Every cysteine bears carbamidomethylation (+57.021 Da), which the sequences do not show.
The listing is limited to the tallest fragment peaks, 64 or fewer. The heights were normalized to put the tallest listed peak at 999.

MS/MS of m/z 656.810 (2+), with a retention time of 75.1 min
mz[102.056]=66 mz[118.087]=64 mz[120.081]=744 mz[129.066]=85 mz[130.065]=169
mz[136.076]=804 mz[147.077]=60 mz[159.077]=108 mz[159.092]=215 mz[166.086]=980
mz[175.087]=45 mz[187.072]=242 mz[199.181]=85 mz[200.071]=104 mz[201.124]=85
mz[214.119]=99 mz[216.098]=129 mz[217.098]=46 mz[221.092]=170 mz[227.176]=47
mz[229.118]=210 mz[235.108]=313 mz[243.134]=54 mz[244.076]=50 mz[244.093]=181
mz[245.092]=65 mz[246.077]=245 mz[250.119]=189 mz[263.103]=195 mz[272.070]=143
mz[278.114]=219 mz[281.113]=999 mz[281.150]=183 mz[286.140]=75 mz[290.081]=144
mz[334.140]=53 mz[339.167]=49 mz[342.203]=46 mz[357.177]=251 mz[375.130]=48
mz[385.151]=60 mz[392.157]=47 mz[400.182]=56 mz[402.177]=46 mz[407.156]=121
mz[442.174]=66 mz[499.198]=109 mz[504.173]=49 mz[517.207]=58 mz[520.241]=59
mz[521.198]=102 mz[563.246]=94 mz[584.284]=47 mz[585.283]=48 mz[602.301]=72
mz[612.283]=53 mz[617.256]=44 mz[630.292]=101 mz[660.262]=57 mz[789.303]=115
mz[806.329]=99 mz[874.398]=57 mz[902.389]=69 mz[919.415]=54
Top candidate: GEVNYNELIDF
How sure: 0.99
Alternative assignments: nothing close
Chemical formula: C59H85N13O21
Calculated mass: 1311.5983 Da
Bonds covered: 8 of 10
Source protein: Myosin-2 essential light chain-like (LOC116306524, A0A6P8J4P7)
Protein positions: 134-144
Assigned peaks:
  102.056 E immonium
  120.081 F immonium
  136.076 Y immonium
  159.077 a2
  166.086 y1
  187.072 b2
  199.181 internal LI-CO
  201.124 internal EV-CO
  214.119 internal VN
  216.098 internal NE-CO
  227.176 internal LI
  229.118 internal EV
  243.134 internal EL
  244.093 internal NE
  250.119 internal NY-CO
  263.103 y2-H2O
  278.114 internal NY
  281.113 y2
  286.140 b3
  339.167 internal NEL-H2O
  342.203 internal LID
  357.177 internal NEL
  392.157 internal NYN
  400.182 b4
  407.156 internal YNE
  520.241 internal YNEL
  521.198 internal NYNE
  563.246 b5
  660.262 b6-NH3
  789.303 b7-NH3
  806.329 b7
  902.389 b8-NH3
  919.415 b8

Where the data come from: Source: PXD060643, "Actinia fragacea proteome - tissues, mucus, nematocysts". This sample is of Actinia fragacea origin. The sample: extract: SDT buffer protein extract, trypsin digest. Proteins were digested with trypsin. The spectra come from Q Exactive HF, and fragmentation was by HCD.